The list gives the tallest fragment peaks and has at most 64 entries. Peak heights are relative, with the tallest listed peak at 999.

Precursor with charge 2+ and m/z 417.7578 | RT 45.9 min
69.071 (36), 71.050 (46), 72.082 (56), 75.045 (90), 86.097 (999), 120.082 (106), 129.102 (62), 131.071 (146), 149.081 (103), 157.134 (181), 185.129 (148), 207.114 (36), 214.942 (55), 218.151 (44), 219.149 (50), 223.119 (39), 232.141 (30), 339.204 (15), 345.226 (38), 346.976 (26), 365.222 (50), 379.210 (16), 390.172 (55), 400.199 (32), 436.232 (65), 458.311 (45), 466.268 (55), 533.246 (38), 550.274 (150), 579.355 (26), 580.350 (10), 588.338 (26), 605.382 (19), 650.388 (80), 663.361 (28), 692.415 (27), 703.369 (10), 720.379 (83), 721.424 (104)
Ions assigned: immonium L/I at 86.097; immonium F at 120.082; y1-H2O at 129.102; a2 at 157.134; b2 at 185.129; y2 at 218.151; y3 at 365.222; y4 at 466.268; y5 at 579.355; y6 at 650.388; y7 at 721.424
Best hit: IAALTFAK
Est. probability: 99%
Runners-up: n/a
Calculated monoisotopic mass: 833.5011 Da
Precursor error: -0.1 ppm
Share of listed intensity explained: 58%
Bonds covered: 6 of 7
Protein match: Profilin (Pfn, Q8I2J4)
Protein positions: 157-164
Observed mass: 833.501 Da
Residues the ladder does not order: A7-K8

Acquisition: Sample from Plasmodium falciparum 3D7. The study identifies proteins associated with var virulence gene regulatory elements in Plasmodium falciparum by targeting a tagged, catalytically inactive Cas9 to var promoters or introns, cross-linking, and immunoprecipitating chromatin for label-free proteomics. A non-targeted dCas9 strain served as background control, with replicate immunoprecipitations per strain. Formaldehyde cross-linked ring-stage parasites, nuclear chromatin sonicated, anti-HA immunoprecipitation of dCas9-3HA, on-bead trypsin/LysC digestion, C18 StageTip desalting; nanoLC-MS/MS data-dependent label-free on Q Exactive HF-X. Sample conditions: strain: 3D7. Protein cleavage by trypsin. Mass spectrometer Q Exactive HF-X, fragmentation HCD.